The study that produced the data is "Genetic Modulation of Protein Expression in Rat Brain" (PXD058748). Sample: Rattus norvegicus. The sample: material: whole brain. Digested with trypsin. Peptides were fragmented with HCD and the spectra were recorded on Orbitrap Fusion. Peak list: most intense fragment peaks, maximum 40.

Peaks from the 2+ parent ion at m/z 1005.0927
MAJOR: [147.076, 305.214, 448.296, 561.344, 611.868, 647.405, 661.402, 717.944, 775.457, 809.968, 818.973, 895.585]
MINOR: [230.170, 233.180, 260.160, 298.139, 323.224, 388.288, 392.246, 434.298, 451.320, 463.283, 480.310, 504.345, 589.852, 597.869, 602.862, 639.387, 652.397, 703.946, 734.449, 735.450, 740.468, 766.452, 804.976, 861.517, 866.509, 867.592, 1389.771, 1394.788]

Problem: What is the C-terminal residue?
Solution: Glutamine (Q).

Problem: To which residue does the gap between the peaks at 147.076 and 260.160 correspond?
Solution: A residue mass of 113.084, that of leucine or isoleucine (L/I), matches the observed gap of 113.084.

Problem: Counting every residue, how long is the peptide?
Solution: Peptide length = 13 residues.

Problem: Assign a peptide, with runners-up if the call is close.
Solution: [TMTpro]-SAK[TMTpro]PETVIDSLLQ
Confidence: almost certain
Other possibilities: n/a

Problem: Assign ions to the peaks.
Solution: y1+ (147.076), y2+ (260.160), b1+ (392.246), b2+ (463.283), b3+ (895.585), b6++ (611.868), b7++ (661.402), b8++ (717.944), b9++ (775.457), b10++ (818.973), b6-H2O++ (602.862), b7-H2O++ (652.397), b9-H2O++ (766.452), b10-H2O++ (809.968), b11-H2O++ (866.509), a3+ (867.592), AK[TMTpro] internal (504.345), intact tag (305.214)

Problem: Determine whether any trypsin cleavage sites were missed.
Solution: Count: 0.

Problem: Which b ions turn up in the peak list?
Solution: b1, b2, b3, b6, b7, b8, b9 and b10.